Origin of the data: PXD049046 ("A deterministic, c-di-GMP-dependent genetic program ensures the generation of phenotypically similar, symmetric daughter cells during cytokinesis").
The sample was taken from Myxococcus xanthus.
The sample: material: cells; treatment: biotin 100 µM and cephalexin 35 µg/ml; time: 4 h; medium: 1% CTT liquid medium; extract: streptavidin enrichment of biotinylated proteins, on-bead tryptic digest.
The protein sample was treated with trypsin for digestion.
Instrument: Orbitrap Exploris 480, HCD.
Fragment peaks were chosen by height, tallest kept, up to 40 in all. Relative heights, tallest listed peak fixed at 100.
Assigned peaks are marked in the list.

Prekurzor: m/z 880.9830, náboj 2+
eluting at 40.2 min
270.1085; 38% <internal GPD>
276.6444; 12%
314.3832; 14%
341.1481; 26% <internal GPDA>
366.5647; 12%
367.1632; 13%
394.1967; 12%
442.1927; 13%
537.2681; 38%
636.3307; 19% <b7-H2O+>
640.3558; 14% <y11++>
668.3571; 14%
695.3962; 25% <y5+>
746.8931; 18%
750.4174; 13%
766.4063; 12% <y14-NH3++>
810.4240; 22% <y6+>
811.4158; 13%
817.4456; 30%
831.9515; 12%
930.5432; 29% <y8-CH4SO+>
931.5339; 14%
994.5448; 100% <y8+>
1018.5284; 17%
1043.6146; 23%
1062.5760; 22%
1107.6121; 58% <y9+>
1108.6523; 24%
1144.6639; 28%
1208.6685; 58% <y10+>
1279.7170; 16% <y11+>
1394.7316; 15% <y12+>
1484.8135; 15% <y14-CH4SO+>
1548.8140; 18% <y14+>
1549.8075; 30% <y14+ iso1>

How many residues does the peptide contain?
16 amino acid residues.

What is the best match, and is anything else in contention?
* VIGPDATILADFM(+15.99)LIR | 99%